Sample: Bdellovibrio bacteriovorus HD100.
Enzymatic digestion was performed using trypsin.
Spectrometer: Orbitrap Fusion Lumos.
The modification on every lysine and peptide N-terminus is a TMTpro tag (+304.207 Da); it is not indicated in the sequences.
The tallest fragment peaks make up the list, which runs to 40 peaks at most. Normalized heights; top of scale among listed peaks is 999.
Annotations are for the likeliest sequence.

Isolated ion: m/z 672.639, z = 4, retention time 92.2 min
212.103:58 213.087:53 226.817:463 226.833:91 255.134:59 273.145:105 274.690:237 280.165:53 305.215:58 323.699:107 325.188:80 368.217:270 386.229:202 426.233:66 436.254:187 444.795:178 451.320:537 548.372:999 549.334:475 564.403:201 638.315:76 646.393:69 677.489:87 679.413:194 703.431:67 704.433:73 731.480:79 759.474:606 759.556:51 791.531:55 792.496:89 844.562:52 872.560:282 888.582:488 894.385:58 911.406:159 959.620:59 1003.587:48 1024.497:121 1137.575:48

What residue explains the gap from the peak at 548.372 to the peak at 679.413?
The distance between the peaks is 131.041, which fits the residue mass of methionine (M), 131.040.

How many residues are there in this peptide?
19 residues.

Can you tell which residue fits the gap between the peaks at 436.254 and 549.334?
The interval measures 113.080 and matches leucine or isoleucine (L/I), residue mass 113.084.

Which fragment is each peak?
451.320 (y1) | 548.372 (y2) | 274.690 (y2 2+) | 679.413 (y3) | 792.496 (y4) | 436.254 (b1) | 549.334 (b2) | 646.393 (b3) | 759.474 (b4) | 872.560 (b5) | 731.480 (a4) | 844.562 (a5) | 213.087 (internal PD) | 426.233 (internal PSLQ) | 638.315 (internal PDPSLQ) | 305.215 (cleaved tag)

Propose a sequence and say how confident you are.
* MLPLIPDPSLQSGEILMPK [secure, 99%]

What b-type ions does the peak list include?
b1, b2, b3, b4 and b5.

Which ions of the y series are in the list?
y1, y2, y3 and y4.